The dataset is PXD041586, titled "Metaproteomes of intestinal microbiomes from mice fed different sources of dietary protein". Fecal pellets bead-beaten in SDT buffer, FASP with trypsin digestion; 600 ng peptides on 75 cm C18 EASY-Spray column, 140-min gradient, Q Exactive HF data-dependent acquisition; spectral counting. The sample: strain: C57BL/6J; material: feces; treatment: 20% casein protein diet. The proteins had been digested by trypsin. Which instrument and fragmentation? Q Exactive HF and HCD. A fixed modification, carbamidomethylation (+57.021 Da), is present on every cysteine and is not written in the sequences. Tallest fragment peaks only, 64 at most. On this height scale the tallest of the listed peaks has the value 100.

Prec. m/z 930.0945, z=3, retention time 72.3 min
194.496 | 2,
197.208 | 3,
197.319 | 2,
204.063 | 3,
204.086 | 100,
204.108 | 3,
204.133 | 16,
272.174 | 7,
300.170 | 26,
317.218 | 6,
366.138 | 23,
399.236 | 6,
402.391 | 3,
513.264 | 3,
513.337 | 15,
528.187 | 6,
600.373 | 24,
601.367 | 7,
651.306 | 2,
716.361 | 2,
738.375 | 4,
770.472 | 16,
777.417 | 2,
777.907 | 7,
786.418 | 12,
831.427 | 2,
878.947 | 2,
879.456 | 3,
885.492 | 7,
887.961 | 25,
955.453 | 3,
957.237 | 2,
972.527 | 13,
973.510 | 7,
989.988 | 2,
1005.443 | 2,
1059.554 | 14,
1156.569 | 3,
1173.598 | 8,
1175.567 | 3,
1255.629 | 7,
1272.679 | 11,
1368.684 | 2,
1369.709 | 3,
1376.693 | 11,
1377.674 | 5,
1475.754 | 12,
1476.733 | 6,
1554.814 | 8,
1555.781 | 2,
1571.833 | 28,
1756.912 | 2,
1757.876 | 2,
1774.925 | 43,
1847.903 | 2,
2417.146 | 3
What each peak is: HexNAc oxonium at 204.09 | Y1 at 1774.93 | Y0 at 1571.83 | b2 at 300.17 | Y1++ at 887.96 | y6 at 600.37 | HexHexNAc oxonium at 366.14 | y2 at 204.13 | y8 at 770.47 | y5 at 513.34 | y11 at 1059.55 | y10 at 972.53 | Y0++ at 786.42 | y13 at 1272.68 | y12 at 1173.60 | b12 at 1255.63 | a2 at 272.17 | y9 at 885.49 | y3 at 317.22 | Hex2HexNAc oxonium at 528.19 | b3 at 399.24 | b11 at 1156.57 | b9-NH3 at 955.45
Rank 1: IWVN[+1216.4229]SSDGISPVIGK (confidence 0.90)
Modified residues: an N-glycan of composition HexNAc2Hex5 on N4
Chemical formula: C117H190N20O57
Bonds covered: 11 of 14
Protein: Sucrase-isomaltase, intestinal (Mgam, A0A571BF69)
Residues: 450-464
Precursor neutral mass: 2787.262 Da
Order not shown by the fragments: I1-W2, G8-I9, G14-K15